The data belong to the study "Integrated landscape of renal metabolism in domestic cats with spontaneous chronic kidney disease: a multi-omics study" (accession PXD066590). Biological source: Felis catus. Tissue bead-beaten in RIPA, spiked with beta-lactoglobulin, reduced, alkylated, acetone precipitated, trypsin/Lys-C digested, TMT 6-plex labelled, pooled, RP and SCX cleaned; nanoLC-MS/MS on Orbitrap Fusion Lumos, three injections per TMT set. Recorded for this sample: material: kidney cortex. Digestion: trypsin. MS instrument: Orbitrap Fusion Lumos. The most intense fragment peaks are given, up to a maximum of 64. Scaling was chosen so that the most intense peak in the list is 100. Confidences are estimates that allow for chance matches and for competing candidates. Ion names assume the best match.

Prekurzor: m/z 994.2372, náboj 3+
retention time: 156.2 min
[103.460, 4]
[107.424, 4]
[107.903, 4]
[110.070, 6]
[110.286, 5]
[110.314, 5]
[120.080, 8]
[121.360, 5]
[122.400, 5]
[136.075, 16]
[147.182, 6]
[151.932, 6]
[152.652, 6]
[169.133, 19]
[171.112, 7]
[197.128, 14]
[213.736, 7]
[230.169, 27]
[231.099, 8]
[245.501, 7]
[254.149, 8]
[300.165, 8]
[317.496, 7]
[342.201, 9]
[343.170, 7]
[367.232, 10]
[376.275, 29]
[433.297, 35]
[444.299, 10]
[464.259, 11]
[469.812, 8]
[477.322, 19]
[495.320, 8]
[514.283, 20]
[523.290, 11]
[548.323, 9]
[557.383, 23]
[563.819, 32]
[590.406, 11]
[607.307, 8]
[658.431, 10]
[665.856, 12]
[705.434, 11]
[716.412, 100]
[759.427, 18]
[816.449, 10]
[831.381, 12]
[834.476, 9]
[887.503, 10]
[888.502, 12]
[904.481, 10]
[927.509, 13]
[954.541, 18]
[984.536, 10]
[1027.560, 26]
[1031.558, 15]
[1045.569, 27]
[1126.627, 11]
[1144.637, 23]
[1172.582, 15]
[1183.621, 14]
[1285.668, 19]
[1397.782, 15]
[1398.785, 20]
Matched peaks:
- int(PV-CO), 169.13
- int(LG), 171.11
- int(PV), 197.13
- tag ion, 230.17
- int(PVG), 254.15
- int(VGIP), 367.23
- y1, 376.28
- y2, 433.30
- b2, 444.30
- y3, 548.32
- b3, 557.38
- y9-H2O²⁺, 563.82
- b4, 658.43
- y5, 716.41
- b6, 887.50
- b8-H2O, 1027.56
- y8, 1031.56
- b8, 1045.57
- b9-H2O, 1126.63
- b9, 1144.64
- y12, 1397.78
- y12 M+1, 1398.79
Matches:
1. (+229.16)-TLITNDGTVLGVGIPVGITVDPAN(+0.98)GK(+229.16) (fairly high)
Chemical formula: C127[13C]8H228N30[15N]2O42
Calculated mass: 2979.6898 Da
Precursor error: -0.0 ppm
Share of listed intensity explained: 54%
Backbone bonds with an ion: 12 of 25
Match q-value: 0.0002
Species: Felis catus